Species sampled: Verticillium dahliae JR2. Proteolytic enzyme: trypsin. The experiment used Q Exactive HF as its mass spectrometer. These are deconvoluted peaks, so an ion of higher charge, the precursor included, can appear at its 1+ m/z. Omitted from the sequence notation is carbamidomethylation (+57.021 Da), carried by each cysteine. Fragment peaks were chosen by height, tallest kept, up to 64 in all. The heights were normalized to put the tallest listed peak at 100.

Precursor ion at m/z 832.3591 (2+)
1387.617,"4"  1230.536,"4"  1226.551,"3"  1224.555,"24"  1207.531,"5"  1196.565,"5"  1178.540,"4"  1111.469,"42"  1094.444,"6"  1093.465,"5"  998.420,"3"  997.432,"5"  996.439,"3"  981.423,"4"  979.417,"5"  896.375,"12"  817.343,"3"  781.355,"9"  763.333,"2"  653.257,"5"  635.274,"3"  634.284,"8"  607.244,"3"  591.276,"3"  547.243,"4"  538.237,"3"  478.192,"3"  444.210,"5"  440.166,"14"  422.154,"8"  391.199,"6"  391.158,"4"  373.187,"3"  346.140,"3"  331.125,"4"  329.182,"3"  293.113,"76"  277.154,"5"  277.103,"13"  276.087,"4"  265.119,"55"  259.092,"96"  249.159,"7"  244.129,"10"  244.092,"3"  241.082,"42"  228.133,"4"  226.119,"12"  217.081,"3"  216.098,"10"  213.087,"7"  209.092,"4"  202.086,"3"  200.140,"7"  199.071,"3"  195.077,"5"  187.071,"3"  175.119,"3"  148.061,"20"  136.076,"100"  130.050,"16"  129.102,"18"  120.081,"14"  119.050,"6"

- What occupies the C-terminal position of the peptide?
  Glutamate (E)

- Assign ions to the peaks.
  148.061 -> y1 +E, 277.103 -> y2 +E, 440.166 -> y3 +Y, 244.129 -> b2 +DK, 391.199 -> b3 +F, 634.284 -> b6 +GGE, 781.355 -> b7 +F, 896.375 -> b8 +D, 997.432 -> b9 +T, 1111.469 -> b10 +N, 1224.555 -> b11 +I, 1387.617 -> b12 +Y, 130.050 -> y1-18, 259.092 -> y2-18, 422.154 -> y3-18, 226.119 -> b2-18, 373.187 -> b3-18, 763.333 -> b7-18, 979.417 -> b9-18, 1093.465 -> b10-18, 1094.444 -> b10-17, 1207.531 -> b11-17, 1196.565 -> a11, 187.071 -> int(GE), 199.071 -> int(DT-18), 200.140 -> int(NI-28), 216.098 -> int(TN), 217.081 -> int(DT), 228.133 -> int(NI), 244.092 -> int(GGE), 249.159 -> int(IY-28), 265.119 -> int(YE-28), 277.154 -> int(IY), 293.113 -> int(YE), 329.182 -> int(TNI), 331.125 -> int(DTN), 444.210 -> int(DTNI), 478.192 -> int(FDTN), 120.081 -> Imm-F, 136.076 -> Imm-Y

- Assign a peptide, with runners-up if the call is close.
  DKFGGEFDTNIYEE - 99%

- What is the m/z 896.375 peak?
  m/z 896.375 corresponds to b8, i.e. the first 8 residues (DKFGGEFD), charge 1+.

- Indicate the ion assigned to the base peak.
  The peak at m/z 136.076 comes from Imm-Y, that is, the immonium ion of tyrosine.

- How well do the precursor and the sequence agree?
  Using the theoretical m/z of 832.3597, one obtains an error of -0.8 ppm.

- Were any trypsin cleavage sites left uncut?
  No cut occurred after K2, so the count is 1.